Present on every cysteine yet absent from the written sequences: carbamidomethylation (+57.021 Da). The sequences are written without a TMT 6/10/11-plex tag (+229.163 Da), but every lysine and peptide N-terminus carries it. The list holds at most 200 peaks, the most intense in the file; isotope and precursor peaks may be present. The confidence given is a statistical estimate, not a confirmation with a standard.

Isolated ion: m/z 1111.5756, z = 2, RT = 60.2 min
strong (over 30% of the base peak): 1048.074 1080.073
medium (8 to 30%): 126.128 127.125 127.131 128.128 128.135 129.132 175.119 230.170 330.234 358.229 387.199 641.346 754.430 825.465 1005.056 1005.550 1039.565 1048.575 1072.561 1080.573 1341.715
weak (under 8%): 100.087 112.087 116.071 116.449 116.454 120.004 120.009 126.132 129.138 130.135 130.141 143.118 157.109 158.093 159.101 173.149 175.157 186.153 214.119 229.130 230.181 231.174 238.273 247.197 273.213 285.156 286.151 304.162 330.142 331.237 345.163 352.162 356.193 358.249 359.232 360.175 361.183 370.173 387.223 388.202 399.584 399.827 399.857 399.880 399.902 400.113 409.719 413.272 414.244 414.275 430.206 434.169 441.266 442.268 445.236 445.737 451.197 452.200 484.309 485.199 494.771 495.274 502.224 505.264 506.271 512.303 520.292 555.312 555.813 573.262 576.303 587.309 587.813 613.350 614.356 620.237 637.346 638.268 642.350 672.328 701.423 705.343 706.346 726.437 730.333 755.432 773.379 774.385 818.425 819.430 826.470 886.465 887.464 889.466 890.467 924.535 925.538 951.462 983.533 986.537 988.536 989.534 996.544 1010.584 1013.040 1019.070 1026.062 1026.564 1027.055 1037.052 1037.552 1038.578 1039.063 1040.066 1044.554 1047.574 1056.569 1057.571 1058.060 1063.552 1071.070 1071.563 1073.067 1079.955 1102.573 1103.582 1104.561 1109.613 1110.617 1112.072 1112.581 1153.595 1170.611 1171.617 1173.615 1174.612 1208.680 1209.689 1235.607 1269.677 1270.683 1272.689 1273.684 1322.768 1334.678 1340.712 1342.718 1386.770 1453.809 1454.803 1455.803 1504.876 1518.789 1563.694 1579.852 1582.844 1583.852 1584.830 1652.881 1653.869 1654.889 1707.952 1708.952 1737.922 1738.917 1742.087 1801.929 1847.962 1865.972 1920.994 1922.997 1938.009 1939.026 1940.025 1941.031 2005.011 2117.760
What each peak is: y1 +R at 175.119, y2 +E at 304.162, y3 +M(+15.99) at 451.197, b1 +Q at 358.229, b2 +M(+15.99) at 505.264, b3 +A at 576.303, b4 +E at 705.343, b5 +I at 818.425, b6 +A at 889.466, b7 +V at 988.536, b8 +N at 1102.573, b9 +A at 1173.615, b10 +V at 1272.689, y1-H2O at 157.109, y1-NH3 at 158.093, y2-H2O at 286.151, y3-CH4SO at 387.199, y3-NH3 at 434.169, y4-CH4SO at 502.224, y5-CH4SO at 573.262, y5-NH3 at 620.237, y6-CH4SO at 672.328, y7-CH4SO at 773.379, y8-CH4SO at 886.465, y10-CH4SO at 1056.569, y11-CH4SO at 1170.611, y12-CH4SO at 1269.677, y13-CH4SO at 1340.712, y14-CH4SO at 1453.809, y15-CH4SO at 1582.844, b2-CH4SO at 441.266, b3-CH4SO at 512.303, b4-CH4SO at 641.346, b5-CH4SO at 754.430, b6-CH4SO at 825.465, b7-CH4SO at 924.535, b8-CH4SO at 1038.578, b9-CH4SO at 1109.613, b10-CH4SO at 1208.680, b15-CH4SO at 1707.952, a1 at 330.234, Imm-R-NH3 at 112.087, cleaved tag at 230.170, reporter ion at 126.128, reporter ion at 126.132, reporter ion at 127.125, reporter ion at 127.131, reporter ion at 128.128, reporter ion at 128.135, reporter ion at 129.132, reporter ion at 129.138, reporter ion at 130.135, reporter ion at 130.141, cleaved tag 13C at 231.174, a1 13C at 331.237, b1 13C at 359.232, y3-CH4SO 13C at 388.202, b2-CH4SO 13C at 442.268, y3 13C at 452.200, b2 13C at 506.271, b4-CH4SO 13C at 642.350, b4 13C at 706.346, b5-CH4SO 13C at 755.432, y7-CH4SO 13C at 774.385, b5 13C at 819.430, b6-CH4SO 13C at 826.470, y8-CH4SO 13C at 887.464, b6 13C at 890.467, b7-CH4SO 13C at 925.538, b7 13C at 989.534, y10-CH4SO 13C at 1057.571, b8 13C at 1103.582, b10-CH4SO 13C at 1209.689, y13-CH4SO 13C at 1341.715, y13-CH4SO 13C2 at 1342.718, y14-CH4SO 13C at 1454.803, y14-CH4SO 13C2 at 1455.803
Interpretation: QM(+15.99)AEIAVNAVLTVADM(+15.99)ER, probability 99%
Mods: oxidation on M2 and oxidation on M16; Calculated monoisotopic mass: 2221.1285 Da; Backbone bonds with an ion: 13 of 17; Source protein: T-complex protein 1 subunit epsilon (Cct5, Q68FQ0); Location: 184-201; Species: Rattus norvegicus; Observed mass: 2221.137 Da; Order not shown by the fragments: L11-D15

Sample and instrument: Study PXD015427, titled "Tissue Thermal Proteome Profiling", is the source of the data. The sample was obtained from Rattus norvegicus. Heated tissue or blood lysates processed with modified SP3, trypsin digestion, TMT10 labelling; shotgun LC-MS/MS on Q Exactive and Orbitrap Fusion Lumos. Proteolysis was carried out with trypsin. Fragmentation was done with HCD.